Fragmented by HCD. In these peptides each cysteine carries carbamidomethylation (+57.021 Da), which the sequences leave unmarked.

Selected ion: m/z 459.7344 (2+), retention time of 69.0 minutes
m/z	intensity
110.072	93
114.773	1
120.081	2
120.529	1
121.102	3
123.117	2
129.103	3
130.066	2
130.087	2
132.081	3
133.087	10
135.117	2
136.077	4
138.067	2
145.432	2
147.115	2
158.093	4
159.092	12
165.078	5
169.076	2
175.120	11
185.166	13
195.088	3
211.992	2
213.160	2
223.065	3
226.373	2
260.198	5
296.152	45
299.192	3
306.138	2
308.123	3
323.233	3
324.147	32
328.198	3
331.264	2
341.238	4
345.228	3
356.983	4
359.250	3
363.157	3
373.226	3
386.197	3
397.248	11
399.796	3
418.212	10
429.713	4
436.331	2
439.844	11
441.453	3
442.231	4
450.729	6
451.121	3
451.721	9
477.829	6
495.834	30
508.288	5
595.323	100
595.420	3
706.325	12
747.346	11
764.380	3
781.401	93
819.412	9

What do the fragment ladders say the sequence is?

The 2+ precursor at m/z 459.7344 corresponds to a neutral mass of 917.454 Da.

y ions in order from the C-terminus, measured from water plus a proton (19.018):
y1 175.120: +156.102 = R
y3 345.228: +170.108 = a mass that would fit A + V, or G + L/I
y4 508.288: +163.060 = Y
y5 595.323: +87.035 = S
y6 781.401: +186.078 = W
The gap from the last y ion to the whole peptide (MH+) is 137.06, which corresponds to H

Sequence with mass gaps: HWSY[170.108 Da]R.

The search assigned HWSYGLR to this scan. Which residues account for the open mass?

- GL: calculated 170.106, observed 170.108
Its calculated mass is 917.451 Da, and the precursor gives 917.454.

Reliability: 0.99
Fragment assignments: H immonium (110.072), Y immonium (136.077), y1-NH3+ (158.093), W immonium (159.092), y1+ (175.120), a2+ (296.152), b2-H2O+ (306.138), internal-SYG (308.123), b2+ (324.147), y3-NH3+ (328.198), y3+ (345.228), precursor-H2O++ (450.729), y4+ (508.288), y5+ (595.323), y6-NH3+ (764.380), y6+ (781.401)